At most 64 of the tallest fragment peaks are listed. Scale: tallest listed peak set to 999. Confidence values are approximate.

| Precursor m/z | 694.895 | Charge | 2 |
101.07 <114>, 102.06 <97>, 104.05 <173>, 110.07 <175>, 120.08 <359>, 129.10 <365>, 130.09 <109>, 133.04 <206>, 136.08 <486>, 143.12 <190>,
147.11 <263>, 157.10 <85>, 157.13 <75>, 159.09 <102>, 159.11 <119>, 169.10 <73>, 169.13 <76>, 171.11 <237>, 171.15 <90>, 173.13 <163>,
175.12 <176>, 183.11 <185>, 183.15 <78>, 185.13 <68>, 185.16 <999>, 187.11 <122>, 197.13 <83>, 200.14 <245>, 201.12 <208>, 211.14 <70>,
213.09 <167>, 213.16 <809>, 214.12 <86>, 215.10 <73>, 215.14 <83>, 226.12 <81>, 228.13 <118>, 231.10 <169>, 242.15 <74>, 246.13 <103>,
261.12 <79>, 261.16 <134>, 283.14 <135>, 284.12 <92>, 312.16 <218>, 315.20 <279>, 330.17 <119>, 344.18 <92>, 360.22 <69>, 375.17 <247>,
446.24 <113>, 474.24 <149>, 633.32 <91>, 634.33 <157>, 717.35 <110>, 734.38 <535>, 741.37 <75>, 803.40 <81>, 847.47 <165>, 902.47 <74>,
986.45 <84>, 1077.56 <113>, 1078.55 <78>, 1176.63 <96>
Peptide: IVVTELPYNVNK
Est. probability: 0.99
Modified residues: none
Elemental formula: C64H105N15O19
Theoretical neutral mass: 1387.7711 Da
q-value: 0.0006
Neutral mass: 1387.775 Da
Ion assignments: imm(E) = 102.06, y1-H2O = 129.10, y1-NH3 = 130.09, imm(Y) = 136.08, y1 = 147.11, a2 = 185.16, b2 = 213.16, y2 = 261.16, y3 = 360.22, y6-NH3 = 717.35, y6 = 734.38, y7 = 847.47, y9 = 1077.56, y10 = 1176.63

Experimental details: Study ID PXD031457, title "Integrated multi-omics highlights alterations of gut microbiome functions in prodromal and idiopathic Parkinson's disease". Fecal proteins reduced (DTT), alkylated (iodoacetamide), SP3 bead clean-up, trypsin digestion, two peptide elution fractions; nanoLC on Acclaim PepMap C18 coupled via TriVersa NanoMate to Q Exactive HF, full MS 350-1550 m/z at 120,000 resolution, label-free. The sample: organism: human gut metagenome; material: feces. The enzyme used for digestion was trypsin. MS instrument: Q Exactive HF.